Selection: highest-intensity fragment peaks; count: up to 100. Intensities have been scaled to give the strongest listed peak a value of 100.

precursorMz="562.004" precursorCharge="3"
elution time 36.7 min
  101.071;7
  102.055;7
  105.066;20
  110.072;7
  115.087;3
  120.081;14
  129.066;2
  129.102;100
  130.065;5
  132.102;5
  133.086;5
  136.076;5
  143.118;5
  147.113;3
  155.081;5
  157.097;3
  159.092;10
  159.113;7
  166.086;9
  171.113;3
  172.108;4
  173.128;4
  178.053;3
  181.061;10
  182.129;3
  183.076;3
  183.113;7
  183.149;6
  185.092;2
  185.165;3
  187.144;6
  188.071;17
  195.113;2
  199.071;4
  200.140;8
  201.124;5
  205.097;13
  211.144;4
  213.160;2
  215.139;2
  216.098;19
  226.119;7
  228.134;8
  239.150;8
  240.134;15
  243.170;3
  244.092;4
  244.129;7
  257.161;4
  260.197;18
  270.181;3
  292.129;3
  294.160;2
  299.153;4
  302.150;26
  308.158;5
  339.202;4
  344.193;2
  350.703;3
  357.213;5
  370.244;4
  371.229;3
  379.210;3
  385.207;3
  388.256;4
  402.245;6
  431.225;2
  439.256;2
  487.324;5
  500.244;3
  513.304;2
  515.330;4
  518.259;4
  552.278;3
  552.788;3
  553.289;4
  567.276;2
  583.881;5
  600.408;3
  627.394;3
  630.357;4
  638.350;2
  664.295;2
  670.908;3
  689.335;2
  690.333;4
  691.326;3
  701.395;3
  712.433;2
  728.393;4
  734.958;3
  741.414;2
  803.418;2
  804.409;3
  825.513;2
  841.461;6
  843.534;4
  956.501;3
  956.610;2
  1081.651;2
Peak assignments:
- y(1), 132.102
- y(2), 260.197
- y(3), 388.256
- y(4), 487.324
- y(5), 600.408
- y(7), 843.534
- y(8), 956.610
- y(10)^2+, 583.881
- y(11)^2+, 627.394
- y(12)^2+, 670.908
- y(13)^2+, 734.958
- b(2), 216.098
- b(3), 344.193
- b(4), 431.225
- b(5), 518.259
- b(6)^2+, 308.158
- b(7), 728.393
- b(9), 956.501
- y(2)-NH3, 243.170
- y(3)-H2O, 370.244
- y(3)-NH3, 371.229
- y(7)-H2O, 825.513
- b(2)-NH3, 199.071
- b(5)-H2O, 500.244
- b(6)-H2O^2+, 299.153
- imm(Q), 101.071
Likeliest peptide: SQKSSPLLDKIVQKL
Confidence: 99%
Close rivals: n/a
Calculated monoisotopic mass: 1682.9931 Da
Backbone bonds with an ion: 13 of 14

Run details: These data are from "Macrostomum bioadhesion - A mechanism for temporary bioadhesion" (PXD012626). The material is from Macrostomum lignano. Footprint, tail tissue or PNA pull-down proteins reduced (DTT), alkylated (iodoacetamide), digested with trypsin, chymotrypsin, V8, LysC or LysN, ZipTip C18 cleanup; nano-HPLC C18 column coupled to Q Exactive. Conditions of this sample: strain: DV1; material: adhesive footprints. The protein sample was treated with chymotrypsin for digestion. Acquisition details: instrument Q Exactive, fragmentation HCD.